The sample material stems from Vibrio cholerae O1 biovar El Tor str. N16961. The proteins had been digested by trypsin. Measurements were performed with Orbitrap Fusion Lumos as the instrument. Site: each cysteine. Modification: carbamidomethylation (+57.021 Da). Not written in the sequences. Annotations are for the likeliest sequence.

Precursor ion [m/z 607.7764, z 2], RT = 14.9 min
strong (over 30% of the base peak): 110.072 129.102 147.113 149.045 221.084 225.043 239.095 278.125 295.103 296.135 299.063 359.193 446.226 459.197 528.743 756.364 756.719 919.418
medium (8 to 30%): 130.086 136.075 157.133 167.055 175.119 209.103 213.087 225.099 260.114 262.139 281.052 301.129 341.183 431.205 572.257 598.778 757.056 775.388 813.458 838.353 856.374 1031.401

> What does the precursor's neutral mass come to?
Neutral mass: 1213.538 Da; formula: (m/z − 1.00728) × 2.

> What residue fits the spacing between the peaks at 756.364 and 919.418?
The residue mass of tyrosine (Y) is 163.063, which matches the gap of 163.054.

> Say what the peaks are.
110.072 (imm(H)), 129.102 (y1-H2O), 130.086 (y1-NH3), 136.075 (imm(Y)), 147.113 (y1), 213.087 (int. PD), 225.099 (int. SH), 262.139 (y2), 278.125 (b3-H2O), 296.135 (b3), 301.129 (int. HY), 341.183 (y3-H2O), 359.193 (y3), 431.205 (a4), 446.226 (y4), 459.197 (b4), 528.743 (y8 2+), 572.257 (y9 2+), 598.778 (precursor-H2O 2+), 756.364 (y6), 838.353 (b7-H2O), 919.418 (y7)

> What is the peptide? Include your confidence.
1. ASHYFYSPDK - very high, 99%

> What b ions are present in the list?
b3 and b4.

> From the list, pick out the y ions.
y1, y2, y3, y4, y6, y7, y8 and y9.